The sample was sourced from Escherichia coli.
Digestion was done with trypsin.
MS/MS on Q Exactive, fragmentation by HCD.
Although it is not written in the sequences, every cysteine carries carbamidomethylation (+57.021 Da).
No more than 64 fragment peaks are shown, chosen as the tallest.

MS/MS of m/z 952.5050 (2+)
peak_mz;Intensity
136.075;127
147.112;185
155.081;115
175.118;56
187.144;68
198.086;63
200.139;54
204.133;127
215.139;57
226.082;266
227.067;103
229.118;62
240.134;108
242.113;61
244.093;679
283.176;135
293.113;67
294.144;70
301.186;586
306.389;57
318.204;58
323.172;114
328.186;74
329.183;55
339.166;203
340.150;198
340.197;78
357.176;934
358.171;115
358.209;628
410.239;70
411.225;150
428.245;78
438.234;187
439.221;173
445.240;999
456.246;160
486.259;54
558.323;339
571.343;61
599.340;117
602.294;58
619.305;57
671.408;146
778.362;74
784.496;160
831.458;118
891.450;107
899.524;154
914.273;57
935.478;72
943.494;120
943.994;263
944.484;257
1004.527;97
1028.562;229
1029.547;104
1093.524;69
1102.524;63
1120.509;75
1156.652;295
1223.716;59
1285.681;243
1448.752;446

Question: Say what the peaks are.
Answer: y1 +K = 147.112 | y2 +G = 204.133 | y3 +P = 301.186 | y4 +G = 358.209 | y5 +S = 445.240 | y6 +I = 558.323 | y7 +L = 671.408 | y8 +L = 784.496 | y9 +D = 899.524 | y10 +E = 1028.562 | y11 +K = 1156.652 | y12 +E = 1285.681 | y13 +Y = 1448.752 | b2 +QD = 244.093 | b3 +L = 357.176 | b4 +V = 456.246 | b5 +Y = 619.305 | b9 = 1120.509 | y3-H2O = 283.176 | y4-H2O = 340.197 | b2-H2O = 226.082 | b2-NH3 = 227.067 | b3-H2O = 339.166 | b3-NH3 = 340.150 | b4-H2O = 438.234 | b4-NH3 = 439.221 | b5-NH3 = 602.294 | b9-H2O = 1102.524 | a3 = 329.183 | precursor-H2O^2 = 943.494 | precursor-NH3^2 = 943.994 | internal-GP = 155.081 | internal-DL = 229.118 | internal-SGP = 242.113 | internal-YE = 293.113 | internal-DLV = 328.186 | internal-KEDL = 486.259 | imm. Y = 136.075

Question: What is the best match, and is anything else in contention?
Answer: QDLVYEKEDLLISGPGK, 99%

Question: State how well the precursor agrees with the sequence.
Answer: m/z calculated: 952.5042. Resulting error: +0.8 ppm.

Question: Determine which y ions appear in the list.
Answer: y1, y2, y3, y4, y5, y6, y7, y8, y9, y10, y11, y12 and y13.

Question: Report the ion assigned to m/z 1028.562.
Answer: The peak at m/z 1028.562 comes from y10, that is, the last 10 residues (EDLLISGPGK), charge 1+.